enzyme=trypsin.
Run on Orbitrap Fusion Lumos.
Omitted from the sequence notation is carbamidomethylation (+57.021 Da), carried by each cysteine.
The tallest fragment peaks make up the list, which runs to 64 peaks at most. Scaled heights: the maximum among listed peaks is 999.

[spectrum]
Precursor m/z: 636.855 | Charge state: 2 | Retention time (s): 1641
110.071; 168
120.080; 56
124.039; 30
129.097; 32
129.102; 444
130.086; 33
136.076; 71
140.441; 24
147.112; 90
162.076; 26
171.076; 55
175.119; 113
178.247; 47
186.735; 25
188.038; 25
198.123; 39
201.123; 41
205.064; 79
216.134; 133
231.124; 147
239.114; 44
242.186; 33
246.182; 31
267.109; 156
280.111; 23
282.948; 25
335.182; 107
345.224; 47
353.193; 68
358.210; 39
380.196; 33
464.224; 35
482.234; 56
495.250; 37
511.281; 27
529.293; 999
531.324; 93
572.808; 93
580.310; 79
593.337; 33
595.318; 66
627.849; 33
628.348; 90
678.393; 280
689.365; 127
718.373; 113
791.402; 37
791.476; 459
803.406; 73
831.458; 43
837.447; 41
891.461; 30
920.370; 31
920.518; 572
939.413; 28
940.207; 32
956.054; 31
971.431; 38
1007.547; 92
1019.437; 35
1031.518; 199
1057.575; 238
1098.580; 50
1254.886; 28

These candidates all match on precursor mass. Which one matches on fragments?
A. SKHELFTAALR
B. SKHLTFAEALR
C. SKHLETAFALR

SKHELFTAALR (A).

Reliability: 0.99
Peak annotations: 529.293 (y9(2+)) | 920.518 (y8) | 791.476 (y7) | 678.393 (y6) | 1057.575 (y9) | 110.071 (imm H) | 267.109 (internal HE) | 216.134 (b2) | 175.119 (y1) | 335.182 (b3-H2O) | 531.324 (y5) | 628.348 (prec-NH3(2+)) | 353.193 (b3) | 595.318 (b5) | 120.080 (imm F) | 482.234 (b4) | 239.114 (internal HE-CO) | 198.123 (b2-H2O) | 464.224 (b4-H2O) | 627.849 (prec-H2O(2+)) | 593.337 (y10(2+))